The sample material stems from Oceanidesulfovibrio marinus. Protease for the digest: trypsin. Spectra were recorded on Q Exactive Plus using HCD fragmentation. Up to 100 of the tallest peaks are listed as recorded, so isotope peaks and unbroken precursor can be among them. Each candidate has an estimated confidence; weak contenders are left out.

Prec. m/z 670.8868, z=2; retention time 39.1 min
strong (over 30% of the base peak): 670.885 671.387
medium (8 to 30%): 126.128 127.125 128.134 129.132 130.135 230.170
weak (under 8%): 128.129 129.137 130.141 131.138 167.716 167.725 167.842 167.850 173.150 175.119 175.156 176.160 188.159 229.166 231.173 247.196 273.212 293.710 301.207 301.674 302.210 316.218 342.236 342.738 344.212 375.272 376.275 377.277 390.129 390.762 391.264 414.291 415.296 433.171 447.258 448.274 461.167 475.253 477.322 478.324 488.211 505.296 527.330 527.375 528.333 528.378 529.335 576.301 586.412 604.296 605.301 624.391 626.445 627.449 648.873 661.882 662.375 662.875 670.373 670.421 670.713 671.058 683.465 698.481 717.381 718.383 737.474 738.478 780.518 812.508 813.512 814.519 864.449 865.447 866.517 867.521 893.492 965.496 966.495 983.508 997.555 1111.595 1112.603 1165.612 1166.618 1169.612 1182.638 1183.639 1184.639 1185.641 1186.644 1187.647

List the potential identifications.
1. [TMT6plex]-NMELFTK[TMT6plex]	99%

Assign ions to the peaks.
mz,ion
126.128,reporter
127.125,reporter
128.129,reporter
128.134,reporter
129.132,reporter
129.137,reporter
130.135,reporter
130.141,reporter
131.138,reporter
230.170,tag ion
231.173,tag ion isotope
316.218,a1
344.212,b1
376.275,y1
377.277,y1 isotope
447.258,a2
475.253,b2
477.322,y2
478.324,y2 isotope
576.301,a3
604.296,b3
605.301,b3 isotope
624.391,y3
661.882,p-H2O++
662.375,p-NH3++
662.875,p-NH3++ isotope
670.885,p++
671.387,p++ isotope
717.381,b4
718.383,b4 isotope
737.474,y4
738.478,y4 isotope
864.449,b5
865.447,b5 isotope
866.517,y5
867.521,y5 isotope
965.496,b6
966.495,b6 isotope
997.555,y6

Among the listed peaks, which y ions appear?
y1, y2, y3, y4, y5 and y6.

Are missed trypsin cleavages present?
None.